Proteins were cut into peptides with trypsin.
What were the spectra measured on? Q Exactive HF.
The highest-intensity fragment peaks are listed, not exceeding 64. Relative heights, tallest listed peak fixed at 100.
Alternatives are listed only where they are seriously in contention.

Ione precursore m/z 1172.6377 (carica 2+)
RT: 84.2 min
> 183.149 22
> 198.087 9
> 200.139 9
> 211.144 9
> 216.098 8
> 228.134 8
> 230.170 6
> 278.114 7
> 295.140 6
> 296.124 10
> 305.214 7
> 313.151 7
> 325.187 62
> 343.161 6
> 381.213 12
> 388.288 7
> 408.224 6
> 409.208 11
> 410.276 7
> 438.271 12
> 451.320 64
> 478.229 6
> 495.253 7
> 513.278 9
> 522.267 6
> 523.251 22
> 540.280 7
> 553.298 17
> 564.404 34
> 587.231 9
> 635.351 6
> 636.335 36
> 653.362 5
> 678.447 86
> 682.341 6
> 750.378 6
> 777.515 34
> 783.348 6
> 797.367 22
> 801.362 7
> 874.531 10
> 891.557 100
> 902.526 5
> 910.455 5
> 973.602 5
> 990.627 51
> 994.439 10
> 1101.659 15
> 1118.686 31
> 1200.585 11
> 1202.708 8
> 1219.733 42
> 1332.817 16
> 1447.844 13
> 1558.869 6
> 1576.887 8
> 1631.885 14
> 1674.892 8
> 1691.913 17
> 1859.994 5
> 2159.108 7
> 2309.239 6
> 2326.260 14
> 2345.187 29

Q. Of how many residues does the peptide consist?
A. A total of 18 residues.

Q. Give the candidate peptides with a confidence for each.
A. QSPINIDEDLTQVNVNLK[+304.2071] (prob. 0.99)

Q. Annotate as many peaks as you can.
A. 451.32 (y1 +K[+304.2071]), 564.40 (y2 +L), 678.45 (y3 +N), 777.52 (y4 +V), 891.56 (y5 +N), 990.63 (y6 +V), 1118.69 (y7 +Q), 1219.73 (y8 +T), 1332.82 (y9 +L), 1447.84 (y10 +D), 1576.89 (y11 +E), 1691.91 (y12 +D), 216.10 (b2 +QS), 313.15 (b3 +P), 540.28 (b5 +IN), 653.36 (b6 +I), 874.53 (y5-NH3), 973.60 (y6-NH3), 1101.66 (y7-NH3), 1202.71 (y8-NH3), 1558.87 (y11-H2O), 1674.89 (y12-NH3), 198.09 (b2-H2O), 295.14 (b3-H2O), 296.12 (b3-NH3), 408.22 (b4-H2O), 409.21 (b4-NH3), 522.27 (b5-H2O), 523.25 (b5-NH3), 635.35 (b6-H2O), 636.34 (b6-NH3), 750.38 (b7-H2O), 994.44 (b9-H2O), 183.15 (PI-CO internal), 200.14 (IN-CO internal), 211.14 (PI internal), 228.13 (IN internal), 325.19 (PIN internal), 343.16 (NID internal), 438.27 (PINI internal), 553.30 (PINID internal), 682.34 (PINIDE internal), 305.21 (intact tag)

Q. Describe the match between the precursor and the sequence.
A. A theoretical m/z of 1172.6376 puts the error at +0.1 ppm.

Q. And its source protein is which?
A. Receptor-type tyrosine-protein phosphatase zeta (Ptprz1, Q62656), residues 61 to 78.